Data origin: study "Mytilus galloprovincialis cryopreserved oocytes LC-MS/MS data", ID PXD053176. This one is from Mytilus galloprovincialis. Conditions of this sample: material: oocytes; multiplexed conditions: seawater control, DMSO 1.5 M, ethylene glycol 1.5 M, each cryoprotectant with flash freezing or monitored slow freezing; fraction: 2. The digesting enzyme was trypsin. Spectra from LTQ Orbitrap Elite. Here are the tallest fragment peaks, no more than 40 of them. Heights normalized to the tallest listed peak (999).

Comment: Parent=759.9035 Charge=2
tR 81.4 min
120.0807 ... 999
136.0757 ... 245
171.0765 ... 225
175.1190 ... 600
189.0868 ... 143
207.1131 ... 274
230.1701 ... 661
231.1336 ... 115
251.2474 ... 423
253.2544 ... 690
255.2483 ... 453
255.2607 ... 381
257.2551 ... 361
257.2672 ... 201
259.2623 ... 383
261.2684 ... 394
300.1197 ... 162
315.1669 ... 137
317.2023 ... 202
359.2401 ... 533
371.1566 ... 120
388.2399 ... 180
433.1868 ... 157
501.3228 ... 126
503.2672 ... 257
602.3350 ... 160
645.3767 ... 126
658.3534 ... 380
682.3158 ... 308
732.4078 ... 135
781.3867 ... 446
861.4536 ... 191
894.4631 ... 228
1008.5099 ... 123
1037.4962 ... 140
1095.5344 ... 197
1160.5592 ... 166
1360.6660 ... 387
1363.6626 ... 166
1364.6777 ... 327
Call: (+229.16)-SALSGSEPSDAIR
Match confidence: very high, 99%
Could also be: -
Modified residues: a TMT 6/10/11-plex tag on the N-terminus
Share of listed intensity explained: 30%
Cleavages seen: 8 of 12
Source protein: Pachytene checkpoint protein 2 homolog (MGAL_10B061851, A0A8B6H077)
Location: 199-211
Neutral mass: 1517.792 Da
Stretches of unproven order: S4-G5, P8-D10, A11-I12
Assignments: y1 = 175.1190 | y3 = 359.2401 | y6 = 658.3534 | b1 = 317.2023 | b2 = 388.2399 | b3 = 501.3228 | b5 = 645.3767 | b6 = 732.4078 | b7 = 861.4536 | b10 = 1160.5592 | int(PSD) = 300.1197 | int(GSEP) = 371.1566 | cleaved tag = 230.1701